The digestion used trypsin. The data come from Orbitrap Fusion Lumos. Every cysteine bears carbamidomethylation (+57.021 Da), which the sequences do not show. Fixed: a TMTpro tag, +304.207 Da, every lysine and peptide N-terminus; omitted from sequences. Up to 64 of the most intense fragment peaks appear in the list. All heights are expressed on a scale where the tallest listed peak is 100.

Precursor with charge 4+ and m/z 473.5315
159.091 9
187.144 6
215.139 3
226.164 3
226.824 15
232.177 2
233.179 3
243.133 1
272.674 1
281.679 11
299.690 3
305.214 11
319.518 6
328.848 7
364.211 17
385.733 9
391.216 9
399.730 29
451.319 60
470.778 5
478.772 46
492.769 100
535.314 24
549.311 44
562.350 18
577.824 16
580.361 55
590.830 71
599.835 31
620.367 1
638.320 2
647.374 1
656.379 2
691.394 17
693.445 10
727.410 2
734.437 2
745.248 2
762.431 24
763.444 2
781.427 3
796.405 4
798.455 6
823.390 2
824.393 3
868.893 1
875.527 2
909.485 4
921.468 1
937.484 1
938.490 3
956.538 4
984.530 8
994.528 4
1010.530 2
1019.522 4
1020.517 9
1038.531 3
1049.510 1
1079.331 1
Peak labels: 159.091 = immonium W, 187.144 = int IT-CO, 215.139 = int IT, 226.164 = y(1)++, 243.133 = int LE, 281.679 = y(2)-H2O++, 299.690 = b(2)++, 305.214 = whole tag, 328.848 = b(5)+++, 364.211 = b(3)++, 391.216 = b(4)-NH3++, 399.730 = b(4)++, 451.319 = y(1), 492.769 = b(5)++, 549.311 = b(6)++, 562.350 = y(2)-H2O, 580.361 = y(2), 590.830 = b(7)-H2O++, 599.835 = b(7)++, 647.374 = y(8)++, 656.379 = b(8)++, 693.445 = y(3), 727.410 = b(3), 781.427 = b(4)-NH3, 798.455 = b(4), 956.538 = a(5), 984.530 = b(5)
Potential peptides: {"RHEAWITLEK": 0.99}
PTMs: only the fixed ones
Molecular formula: C74[13C]14H141N19[15N]4O22
Monoisotopic mass: 1890.0973 Da
Precursor error: -0.2 ppm
Share of listed intensity explained: 70%
Cleavages seen: 8 of 9
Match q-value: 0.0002
Precursor neutral mass: 1890.097 Da
Residues the ladder does not order: R1-H2